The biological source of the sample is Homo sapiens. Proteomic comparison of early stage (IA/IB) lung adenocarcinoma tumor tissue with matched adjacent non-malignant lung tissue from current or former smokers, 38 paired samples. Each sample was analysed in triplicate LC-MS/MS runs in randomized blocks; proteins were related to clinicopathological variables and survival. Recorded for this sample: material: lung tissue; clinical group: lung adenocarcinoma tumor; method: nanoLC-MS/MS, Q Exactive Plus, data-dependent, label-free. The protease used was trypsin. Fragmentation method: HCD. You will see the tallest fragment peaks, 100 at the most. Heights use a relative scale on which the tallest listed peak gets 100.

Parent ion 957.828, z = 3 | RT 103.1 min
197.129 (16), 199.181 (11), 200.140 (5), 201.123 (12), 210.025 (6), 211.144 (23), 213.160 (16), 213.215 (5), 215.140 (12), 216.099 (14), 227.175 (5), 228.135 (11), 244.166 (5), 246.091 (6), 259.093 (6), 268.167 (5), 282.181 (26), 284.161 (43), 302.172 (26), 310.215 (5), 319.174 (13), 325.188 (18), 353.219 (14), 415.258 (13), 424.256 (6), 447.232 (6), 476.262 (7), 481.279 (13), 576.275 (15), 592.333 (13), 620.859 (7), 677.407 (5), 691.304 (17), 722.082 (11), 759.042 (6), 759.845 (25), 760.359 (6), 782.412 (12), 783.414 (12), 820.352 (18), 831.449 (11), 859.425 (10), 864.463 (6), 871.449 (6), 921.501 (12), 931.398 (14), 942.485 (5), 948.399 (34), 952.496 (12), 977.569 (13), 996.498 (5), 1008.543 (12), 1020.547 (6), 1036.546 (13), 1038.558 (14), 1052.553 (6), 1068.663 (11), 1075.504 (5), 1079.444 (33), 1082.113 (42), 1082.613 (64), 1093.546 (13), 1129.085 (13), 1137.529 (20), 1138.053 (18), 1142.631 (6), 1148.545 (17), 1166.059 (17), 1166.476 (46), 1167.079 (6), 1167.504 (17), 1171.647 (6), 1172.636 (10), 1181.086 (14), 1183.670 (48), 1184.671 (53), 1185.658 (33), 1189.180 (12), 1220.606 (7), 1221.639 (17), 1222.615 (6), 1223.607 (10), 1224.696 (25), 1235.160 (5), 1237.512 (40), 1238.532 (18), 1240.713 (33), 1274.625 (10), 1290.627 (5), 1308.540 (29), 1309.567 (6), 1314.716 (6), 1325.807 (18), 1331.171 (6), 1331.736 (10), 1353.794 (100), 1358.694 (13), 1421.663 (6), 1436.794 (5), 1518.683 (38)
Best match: VLLTMIARVADGLPLAASMQEDEQSGR
Confidence: 99%
PTMs: none; Theoretical neutral mass: 2870.4630 Da; Protein's organism: Homo sapiens; Stretches of unproven order: V1-L2, L3-A10, D11-G12, P14-L15, S25-R27
Fragment ions: 213.16 b2, 268.17 GLP internal, 282.18 PLA internal, 319.17 y3, 353.22 PLAA internal, 447.23 y4, 576.28 y5, 620.86 b12++, 677.41 b13++, 691.30 y6, 759.85 y14++, 820.35 y7, 948.40 y8, 1068.66 b10, 1079.44 y9, 1166.48 y10, 1237.51 y11, 1240.71 b12, 1308.54 y12, 1325.81 a13, 1353.79 b13, 1518.68 y14